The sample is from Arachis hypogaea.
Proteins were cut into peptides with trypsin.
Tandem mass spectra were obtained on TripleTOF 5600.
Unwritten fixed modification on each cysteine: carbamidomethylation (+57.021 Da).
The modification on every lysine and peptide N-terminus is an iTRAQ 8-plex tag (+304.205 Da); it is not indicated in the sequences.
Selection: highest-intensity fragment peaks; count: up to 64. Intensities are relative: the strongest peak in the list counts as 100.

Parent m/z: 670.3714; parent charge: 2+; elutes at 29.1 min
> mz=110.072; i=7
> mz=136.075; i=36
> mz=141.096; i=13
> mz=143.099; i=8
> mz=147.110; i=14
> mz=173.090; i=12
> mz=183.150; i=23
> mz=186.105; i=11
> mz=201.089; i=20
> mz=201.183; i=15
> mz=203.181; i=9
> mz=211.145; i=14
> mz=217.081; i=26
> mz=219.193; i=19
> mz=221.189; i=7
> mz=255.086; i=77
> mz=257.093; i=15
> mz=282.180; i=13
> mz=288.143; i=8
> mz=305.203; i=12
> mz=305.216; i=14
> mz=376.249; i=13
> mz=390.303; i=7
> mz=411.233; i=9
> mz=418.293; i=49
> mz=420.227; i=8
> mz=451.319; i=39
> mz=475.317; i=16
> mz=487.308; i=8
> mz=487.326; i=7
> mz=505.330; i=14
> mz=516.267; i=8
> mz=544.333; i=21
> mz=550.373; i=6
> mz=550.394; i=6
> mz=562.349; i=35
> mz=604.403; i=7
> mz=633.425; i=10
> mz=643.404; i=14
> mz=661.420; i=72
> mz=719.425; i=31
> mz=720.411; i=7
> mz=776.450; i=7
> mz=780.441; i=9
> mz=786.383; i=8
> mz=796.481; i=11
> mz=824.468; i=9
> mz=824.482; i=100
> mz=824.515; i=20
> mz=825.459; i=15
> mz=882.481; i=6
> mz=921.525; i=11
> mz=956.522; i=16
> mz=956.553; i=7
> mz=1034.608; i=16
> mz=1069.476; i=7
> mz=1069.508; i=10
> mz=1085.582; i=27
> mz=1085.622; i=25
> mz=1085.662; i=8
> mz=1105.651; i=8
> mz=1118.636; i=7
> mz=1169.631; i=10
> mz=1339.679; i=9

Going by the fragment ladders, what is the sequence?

A precursor at m/z 670.3714 with charge 2+ means a neutral mass of 1338.728 Da.

b series | from N-terminus | start H+ (1.007):
b1 418.293: +417.286 = L/I with the terminal +304.21
b2 475.317: +57.024 = G
b3 562.349: +87.032 = S
b4 661.420: +99.071 = V
b5 824.482: +163.062 = Y
b6 921.525: +97.043 = P
b7 1034.608: +113.083 = L/I
b8 1105.651: +71.043 = A
Beyond the last b ion, up to the whole peptide (MH+, less water): 216.07 = maybe D + T, or E + S; order not shown

From these steps alone: LGSVYPLA[216.07 Da]. I and L are not distinguished.

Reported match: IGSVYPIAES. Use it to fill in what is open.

Gap 216.07 -> ES (216.075)
Total: 1338.734 Da calculated, 1338.728 Da from the precursor.

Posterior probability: 99%
Peak annotations:
- b5, 824.482
- b4, 661.420
- b1, 418.293
- immonium Y, 136.075
- b3, 562.349
- y2-H2O, 217.081
- b3-H2O, 544.333
- b7, 1034.608
- b2, 475.317
- b4-H2O, 643.404
- PIA internal, 282.180
- a5, 796.481
- b6, 921.525
- a4, 633.425
- y5, 516.267
- b8, 1105.651
- a1, 390.303